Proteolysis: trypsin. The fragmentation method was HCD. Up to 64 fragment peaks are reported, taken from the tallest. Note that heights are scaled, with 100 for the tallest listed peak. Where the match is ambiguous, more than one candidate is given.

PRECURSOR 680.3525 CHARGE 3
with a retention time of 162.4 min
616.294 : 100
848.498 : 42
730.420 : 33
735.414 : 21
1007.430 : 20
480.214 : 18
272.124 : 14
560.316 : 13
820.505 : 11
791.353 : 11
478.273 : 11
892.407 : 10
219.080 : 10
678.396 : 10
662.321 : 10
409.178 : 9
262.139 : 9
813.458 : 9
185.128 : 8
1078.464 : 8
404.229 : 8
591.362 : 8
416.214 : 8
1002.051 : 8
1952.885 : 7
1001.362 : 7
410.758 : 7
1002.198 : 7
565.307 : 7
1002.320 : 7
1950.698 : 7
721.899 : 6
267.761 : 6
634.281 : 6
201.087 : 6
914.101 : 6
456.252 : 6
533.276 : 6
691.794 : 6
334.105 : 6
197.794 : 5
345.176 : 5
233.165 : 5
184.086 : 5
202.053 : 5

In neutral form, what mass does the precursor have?
That works out to 2038.036 Da: (m/z − 1.00728) × 3.

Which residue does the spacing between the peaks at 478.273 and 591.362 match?
A gap of 113.089 fits leucine or isoleucine (L/I), residue mass 113.084.

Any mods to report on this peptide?
No, none to report.

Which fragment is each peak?
y3+ +WAK = 404.229 | y4+ +E = 533.276 | y5+ +E = 662.321 | y6+ +E = 791.353 | y7+ +T = 892.407 | y8+ +D = 1007.430 | y9+ +A = 1078.464 | b5+ = 478.273 | b6+ +I = 591.362 | b7+ +S = 678.396 | b8+ +G = 735.414 | b9+ +I = 848.498 | a9+ = 820.505

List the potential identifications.
AVIHGISGILADTEEEWAK
Estimated probability: 99%

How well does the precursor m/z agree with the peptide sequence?
Since the calculated m/z is 680.3530, the error works out to -0.7 ppm.